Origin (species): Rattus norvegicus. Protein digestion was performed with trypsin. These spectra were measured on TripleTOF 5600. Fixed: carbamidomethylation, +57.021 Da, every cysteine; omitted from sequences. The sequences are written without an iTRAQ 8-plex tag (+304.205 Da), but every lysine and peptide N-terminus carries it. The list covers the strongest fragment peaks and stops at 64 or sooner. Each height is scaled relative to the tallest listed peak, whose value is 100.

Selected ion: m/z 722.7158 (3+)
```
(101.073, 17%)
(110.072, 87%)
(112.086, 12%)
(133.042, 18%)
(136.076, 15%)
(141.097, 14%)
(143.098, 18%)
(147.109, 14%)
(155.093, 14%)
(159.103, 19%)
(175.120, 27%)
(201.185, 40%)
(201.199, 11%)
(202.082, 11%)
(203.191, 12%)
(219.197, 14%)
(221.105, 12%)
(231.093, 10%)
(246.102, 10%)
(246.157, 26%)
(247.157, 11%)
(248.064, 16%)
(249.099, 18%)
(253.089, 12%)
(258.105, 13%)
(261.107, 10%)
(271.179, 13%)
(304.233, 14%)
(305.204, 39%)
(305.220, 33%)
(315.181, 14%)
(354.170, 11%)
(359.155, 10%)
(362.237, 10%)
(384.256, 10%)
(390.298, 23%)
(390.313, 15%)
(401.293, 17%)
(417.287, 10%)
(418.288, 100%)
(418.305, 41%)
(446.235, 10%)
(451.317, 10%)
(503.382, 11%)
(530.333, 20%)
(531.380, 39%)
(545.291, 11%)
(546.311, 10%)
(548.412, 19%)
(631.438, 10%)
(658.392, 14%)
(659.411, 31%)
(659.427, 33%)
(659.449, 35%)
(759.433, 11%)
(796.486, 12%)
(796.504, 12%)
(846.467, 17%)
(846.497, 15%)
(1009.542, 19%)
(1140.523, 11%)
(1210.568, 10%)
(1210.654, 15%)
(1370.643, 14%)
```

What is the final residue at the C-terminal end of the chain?
It is arginine (R).

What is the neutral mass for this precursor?
2165.126 Da, which is the difference m/z − 1.00728 multiplied by 3.

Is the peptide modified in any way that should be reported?
None to report.

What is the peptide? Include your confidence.
IIQHCSNYSTQELLR, confident, 99%

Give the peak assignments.
110.07,H immonium
418.31,b1+
531.38,b2+
659.45,b3+
175.12,y1+
390.30,a1+
530.33,y4+
1009.54,y8+
846.47,y7+
401.29,y3+
101.07,Q immonium
136.08,Y immonium
658.39,y5+
1370.64,y11+
271.18,y2-NH3+
796.50,b4+
112.09,R-NH3 immonium
759.43,y6+
503.38,a2+
631.44,a3+
384.26,y3-NH3+

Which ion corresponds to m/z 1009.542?
What appears at m/z 1009.542 is y8+, namely the last 8 residues (YSTQELLR), charge 1+.

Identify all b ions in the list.
b1, b2, b3 and b4.

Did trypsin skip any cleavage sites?
It has none.

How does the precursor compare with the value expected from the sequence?
Calculated m/z 722.7141 implies an error of +2.3 ppm.